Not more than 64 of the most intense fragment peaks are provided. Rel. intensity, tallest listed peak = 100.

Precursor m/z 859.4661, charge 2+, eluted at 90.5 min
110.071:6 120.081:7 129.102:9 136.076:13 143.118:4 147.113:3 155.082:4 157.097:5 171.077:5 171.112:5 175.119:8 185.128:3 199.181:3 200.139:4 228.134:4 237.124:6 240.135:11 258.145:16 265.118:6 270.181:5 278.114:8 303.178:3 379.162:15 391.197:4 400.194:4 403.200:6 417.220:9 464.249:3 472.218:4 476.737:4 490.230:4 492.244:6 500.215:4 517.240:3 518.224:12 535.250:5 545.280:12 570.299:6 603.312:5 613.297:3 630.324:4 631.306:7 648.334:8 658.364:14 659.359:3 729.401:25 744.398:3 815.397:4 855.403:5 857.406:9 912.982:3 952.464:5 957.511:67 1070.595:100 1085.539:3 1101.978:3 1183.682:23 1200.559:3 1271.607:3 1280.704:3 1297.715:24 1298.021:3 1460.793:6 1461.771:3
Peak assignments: y1 +R (175.119) | y2 +Q (303.178) | y3 +N (417.220) | y4 +Q (545.280) | y5 +L (658.364) | y6 +A (729.401) | y8 +VE (957.511) | y9 +I (1070.595) | y10 +I (1183.682) | y11 +N (1297.715) | y12 +Y (1460.793) | b2 +GV (157.097) | b3 +T (258.145) | b5 +YN (535.250) | b6 +I (648.334) | y3-NH3 (400.194) | y11-NH3 (1280.704) | b3-H2O (240.135) | b4-H2O (403.200) | b5-H2O (517.240) | b5-NH3 (518.224) | b6-H2O (630.324) | b6-NH3 (631.306) | b7-NH3 (744.398) | a2 (129.102) | internal AL (185.128) | internal NI-CO (200.139) | internal NI (228.134) | internal TY-CO (237.124) | internal TY (265.118) | internal YN (278.114) | internal TYN (379.162) | internal YNI (391.197) | internal TYNI (492.244) | Imm-Y (136.076)
Possible identities:
1. GVTYNIIVEALQNQR [0.99]
Mods: none | Formula: C75H124N22O24 | Monoisotopic mass: 1716.9159 Da | Precursor error: +1.0 ppm | Backbone bonds with an ion: 12 of 14 | Protein: Fibronectin (Fn1, P11276) | Position in protein: 2255-2269

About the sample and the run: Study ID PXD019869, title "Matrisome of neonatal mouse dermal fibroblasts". Source species: Mus musculus. Recorded for this sample: material: extracellular matrix deposited by neonatal dermal fibroblasts; genotype: wild type; extract: decellularized matrix, urea solubilized, deglycosylated, Lys-C/trypsin digest. Enzyme: trypsin. The measurements were made on LTQ Orbitrap Velos.